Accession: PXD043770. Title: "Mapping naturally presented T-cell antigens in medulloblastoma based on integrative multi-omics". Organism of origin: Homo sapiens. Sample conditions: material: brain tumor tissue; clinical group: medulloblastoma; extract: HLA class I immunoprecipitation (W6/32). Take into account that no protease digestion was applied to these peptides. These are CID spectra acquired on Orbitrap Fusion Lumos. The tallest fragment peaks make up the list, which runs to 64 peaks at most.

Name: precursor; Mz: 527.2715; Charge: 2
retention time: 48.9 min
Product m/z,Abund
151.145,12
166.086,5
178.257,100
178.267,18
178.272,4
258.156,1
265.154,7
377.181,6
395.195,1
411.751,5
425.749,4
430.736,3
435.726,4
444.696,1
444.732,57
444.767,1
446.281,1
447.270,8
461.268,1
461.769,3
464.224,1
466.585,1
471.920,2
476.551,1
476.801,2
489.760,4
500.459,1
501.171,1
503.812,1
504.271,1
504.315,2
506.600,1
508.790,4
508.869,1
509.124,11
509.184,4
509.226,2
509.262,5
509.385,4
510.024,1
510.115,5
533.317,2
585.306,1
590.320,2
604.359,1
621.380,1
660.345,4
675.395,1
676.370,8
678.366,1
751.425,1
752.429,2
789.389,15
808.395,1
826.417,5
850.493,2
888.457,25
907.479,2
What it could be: {"GRSYPVEVF": "98%"}
Calculated mass: 1052.5291 Da
Precursor mass error: -0.6 ppm
Explained intensity: 34%
Bonds covered: 4 of 8
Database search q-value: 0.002
From protein: ATP-dependent RNA helicase DHX29 (DHX29, Q7Z478)
Species: Homo sapiens
Measured neutral mass: 1052.528 Da
Fragment annotation:
y1	166.09
y2	265.15
b7^2	395.20
b8-H2O^2	435.73
b8^2	444.73
b4	464.22
y8-H2O^2	489.76
y5	590.32
b6	660.35
b7	789.39
b8	888.46